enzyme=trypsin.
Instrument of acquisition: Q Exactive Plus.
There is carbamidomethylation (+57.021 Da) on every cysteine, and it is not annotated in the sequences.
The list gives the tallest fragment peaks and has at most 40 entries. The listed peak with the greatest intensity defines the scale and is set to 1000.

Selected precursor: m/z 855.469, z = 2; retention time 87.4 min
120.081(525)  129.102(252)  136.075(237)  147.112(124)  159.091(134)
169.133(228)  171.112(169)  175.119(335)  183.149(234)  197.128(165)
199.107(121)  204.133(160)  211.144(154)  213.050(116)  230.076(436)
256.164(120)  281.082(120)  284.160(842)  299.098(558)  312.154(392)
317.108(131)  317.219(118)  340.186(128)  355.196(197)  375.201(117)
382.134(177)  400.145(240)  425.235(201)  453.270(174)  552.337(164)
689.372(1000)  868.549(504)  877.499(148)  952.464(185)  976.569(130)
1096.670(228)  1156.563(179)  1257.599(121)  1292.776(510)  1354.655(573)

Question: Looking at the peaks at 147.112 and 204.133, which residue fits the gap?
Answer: The step is 57.021; glycine (G) has residue mass 57.021 and matches it.

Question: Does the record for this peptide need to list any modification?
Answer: No.

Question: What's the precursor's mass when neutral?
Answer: 1708.923 Da, which is the difference m/z − 1.00728 multiplied by 2.

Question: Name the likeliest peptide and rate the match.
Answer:
  DNSTPVDLPLELVLGK - 99%

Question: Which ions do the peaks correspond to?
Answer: 299.098 (b3-18); 1292.776 (y12); 868.549 (y8); 230.076 (b2); 312.154 (PVD internal); 129.102 (y1-18); 400.145 (b4-18); 425.235 (PVDL internal); 453.270 (LPLE internal); 552.337 (PLELV internal); 204.133 (y2); 317.108 (b3); 340.186 (PLE internal); 147.112 (y1); 317.219 (y3); 213.050 (b2-17)

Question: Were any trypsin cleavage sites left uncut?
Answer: No site was missed.

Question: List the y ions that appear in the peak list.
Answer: y1, y2, y3, y8 and y12.

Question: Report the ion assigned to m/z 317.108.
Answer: The ion observed at m/z 317.108 is b3. It represents the first 3 residues (DNS), charge 1+.

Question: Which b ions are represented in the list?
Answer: b2 and b3.